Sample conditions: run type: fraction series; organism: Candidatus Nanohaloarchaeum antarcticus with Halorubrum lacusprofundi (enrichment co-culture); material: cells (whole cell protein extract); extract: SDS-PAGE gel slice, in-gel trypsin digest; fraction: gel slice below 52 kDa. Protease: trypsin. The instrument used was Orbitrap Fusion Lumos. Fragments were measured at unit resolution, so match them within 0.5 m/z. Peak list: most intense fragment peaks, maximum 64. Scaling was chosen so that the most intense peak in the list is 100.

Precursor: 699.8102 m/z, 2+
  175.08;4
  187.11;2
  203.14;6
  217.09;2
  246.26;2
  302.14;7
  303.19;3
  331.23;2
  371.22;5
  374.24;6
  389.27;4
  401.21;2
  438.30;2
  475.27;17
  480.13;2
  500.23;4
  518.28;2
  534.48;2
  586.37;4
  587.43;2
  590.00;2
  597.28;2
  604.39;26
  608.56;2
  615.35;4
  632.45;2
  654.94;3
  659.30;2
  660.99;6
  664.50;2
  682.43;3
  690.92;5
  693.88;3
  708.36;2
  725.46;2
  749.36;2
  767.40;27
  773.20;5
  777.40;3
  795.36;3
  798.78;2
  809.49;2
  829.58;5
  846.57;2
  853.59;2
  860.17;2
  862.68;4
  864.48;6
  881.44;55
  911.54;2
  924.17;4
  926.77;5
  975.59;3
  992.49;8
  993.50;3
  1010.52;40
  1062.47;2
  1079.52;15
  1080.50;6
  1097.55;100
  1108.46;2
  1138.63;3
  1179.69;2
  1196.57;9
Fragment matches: 303.19 = y2 +QR | 374.24 = y3 +A | 475.27 = y4 +T | 604.39 = y5 +E | 767.40 = y6 +Y | 881.44 = y7 +N | 1010.52 = y8 +E | 1097.55 = y9 +S | 1196.57 = y10 +V | 203.14 = b2 +SD | 302.14 = b3 +V | 389.27 = b4 +S | 518.28 = b5 +E | 795.36 = b7 +NY | 586.37 = y5-H2O | 749.36 = y6-H2O | 864.48 = y7-NH3 | 992.49 = y8-H2O | 371.22 = b4-H2O | 500.23 = b5-H2O | 615.35 = b6-NH3 | 777.40 = b7-H2O | 1079.52 = y9-H2O or b10-NH3 | 690.92 = p-H2O²⁺ | 587.43 = y5-H2O isotope
Potential peptides:
* SDVSENYETAQR [confident]
Mods: none
Molecular formula: C56H87N17O25
Calculated mass: 1397.6059 Da
Explained intensity: 76%
Bond coverage: 9 of 11
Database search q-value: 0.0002
Order not shown by the fragments: S1-D2, Q11-R12